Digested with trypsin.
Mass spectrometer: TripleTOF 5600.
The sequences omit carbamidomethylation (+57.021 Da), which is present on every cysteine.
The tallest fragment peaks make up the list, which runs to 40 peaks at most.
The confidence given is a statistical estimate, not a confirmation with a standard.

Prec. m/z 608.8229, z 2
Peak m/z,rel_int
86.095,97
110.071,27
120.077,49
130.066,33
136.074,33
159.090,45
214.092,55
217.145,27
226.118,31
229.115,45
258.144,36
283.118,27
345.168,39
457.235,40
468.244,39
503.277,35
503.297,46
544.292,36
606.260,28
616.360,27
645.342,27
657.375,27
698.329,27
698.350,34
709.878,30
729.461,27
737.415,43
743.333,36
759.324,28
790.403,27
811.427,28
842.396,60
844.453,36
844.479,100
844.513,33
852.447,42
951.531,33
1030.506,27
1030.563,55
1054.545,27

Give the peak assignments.
503.277: y4, 616.360: y5, 729.461: y6, 844.479: y7, 1030.563: y8, 258.144: y2-NH3, 345.168: a2, 86.095: immonium L/I, 159.090: immonium W

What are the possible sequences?
WWDIIDIQK (0.99)

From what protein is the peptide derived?
Alpha-mannosidase 2 (MAN2A1, Q16706), residues 222 to 230.

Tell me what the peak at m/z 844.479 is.
The annotation at m/z 844.479 is y7, which stands for the last 7 residues (DIIDIQK), charge 1+.

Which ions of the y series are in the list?
y4, y5, y6, y7 and y8.

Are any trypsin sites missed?
No.